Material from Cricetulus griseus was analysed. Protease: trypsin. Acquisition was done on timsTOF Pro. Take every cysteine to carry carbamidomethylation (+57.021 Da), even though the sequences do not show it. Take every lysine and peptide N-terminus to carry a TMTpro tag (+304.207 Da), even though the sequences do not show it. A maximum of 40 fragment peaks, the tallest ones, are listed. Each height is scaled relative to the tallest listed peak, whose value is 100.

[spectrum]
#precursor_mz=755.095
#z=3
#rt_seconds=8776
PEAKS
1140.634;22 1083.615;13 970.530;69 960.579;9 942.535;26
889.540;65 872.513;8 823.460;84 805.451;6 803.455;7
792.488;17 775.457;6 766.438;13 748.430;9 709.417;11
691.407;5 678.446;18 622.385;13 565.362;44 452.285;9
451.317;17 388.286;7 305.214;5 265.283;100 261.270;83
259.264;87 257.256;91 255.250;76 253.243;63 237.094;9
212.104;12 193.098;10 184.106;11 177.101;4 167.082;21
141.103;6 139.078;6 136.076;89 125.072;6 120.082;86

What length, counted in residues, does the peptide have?
Its length is 16 residues.

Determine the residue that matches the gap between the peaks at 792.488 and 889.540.
Gap: 97.052 | Match: proline (P) | Residue mass: 97.053

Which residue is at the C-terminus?
K, that is, lysine.

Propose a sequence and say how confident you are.
FLGSGGFIGYAPNLNK
Confidence: near certain, 99%

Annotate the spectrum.
120.082 -> imm. F | 136.076 -> imm. Y | 184.106 -> internal-PN-CO | 212.104 -> internal-PN | 305.214 -> cleaved tag | 451.317 -> y1 | 452.285 -> b1 | 565.362 -> b2 | 622.385 -> b3 | 678.446 -> y3 | 691.407 -> b4-H2O | 709.417 -> b4 | 748.430 -> b5-H2O | 766.438 -> b5 | 775.457 -> y4-NH3 | 792.488 -> y4 | 805.451 -> b6-H2O | 823.460 -> b6 | 872.513 -> y5-NH3 | 889.540 -> y5 | 942.535 -> a7 | 960.579 -> y6 | 970.530 -> b7 | 1083.615 -> b8 | 1140.634 -> b9

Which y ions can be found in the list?
y1, y3, y4, y5 and y6.

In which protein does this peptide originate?
Procollagen-lysine,2-oxoglutarate 5-dioxygenase 1 (Plod1, A0A9J7GPM7), residues 151 to 166 (not unique: other genes encoding it, 1).